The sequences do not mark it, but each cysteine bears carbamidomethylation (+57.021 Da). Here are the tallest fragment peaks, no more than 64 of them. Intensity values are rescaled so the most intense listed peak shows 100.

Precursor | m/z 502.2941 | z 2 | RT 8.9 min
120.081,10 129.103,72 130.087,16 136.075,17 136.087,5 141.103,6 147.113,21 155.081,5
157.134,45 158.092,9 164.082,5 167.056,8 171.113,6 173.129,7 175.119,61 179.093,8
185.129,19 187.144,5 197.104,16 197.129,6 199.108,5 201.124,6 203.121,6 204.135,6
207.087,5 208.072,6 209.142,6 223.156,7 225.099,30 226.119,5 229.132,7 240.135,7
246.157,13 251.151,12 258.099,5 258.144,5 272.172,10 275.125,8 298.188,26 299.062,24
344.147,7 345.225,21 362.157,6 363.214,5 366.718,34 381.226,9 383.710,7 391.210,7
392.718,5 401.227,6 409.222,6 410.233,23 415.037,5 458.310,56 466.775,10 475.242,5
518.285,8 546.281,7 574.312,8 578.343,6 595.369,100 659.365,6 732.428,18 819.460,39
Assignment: ALSHHLVAR [0.99]
Mods: none; Formula: C44H74N16O11; Theoretical neutral mass: 1002.5723 Da; Precursor mass error: +1.3 ppm; Share of listed intensity explained: 68%; Backbone bonds with an ion: 8 of 8; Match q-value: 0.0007; Source protein: Clustered mitochondria protein homolog (CLUH, O75153); Measured neutral mass: 1002.574 Da; Stretches of unproven order: none
Interpreted peaks:
157.13	a2
158.09	y1-NH3
171.11	int(VA)
173.13	int(LS-CO)
175.12	y1
185.13	b2
197.10	int(SH-CO)
201.12	int(LS)
207.09	int(SH-H2O)
223.16	int(HL-CO)
225.10	int(SH)
229.13	y2-NH3
246.16	y2
251.15	int(HL)
275.13	int(HH)
298.19	y5++
344.15	int(SHH-H2O)
345.23	y3
362.16	int(SHH)
366.72	y6++
381.23	a4
391.21	b4-H2O
401.23	y7-H2O++
409.22	b4
410.23	y7++
458.31	y4
466.78	y8++
475.24	int(LSHH)
518.29	a5
546.28	b5
578.34	y5-NH3
595.37	y5
659.37	b6
732.43	y6
819.46	y7

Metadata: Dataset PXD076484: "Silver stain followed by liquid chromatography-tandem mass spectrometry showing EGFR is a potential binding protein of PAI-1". This sample is of Homo sapiens origin. Conditions of this sample: strain: Panc-1; material: pancreatic ductal adenocarcinoma cells; treatment: pull-down with bait Flag-PAI-1; extract: anti-Flag immunoprecipitate. Digestion: trypsin. Fragment spectra were generated by HCD and measured on Q Exactive Plus.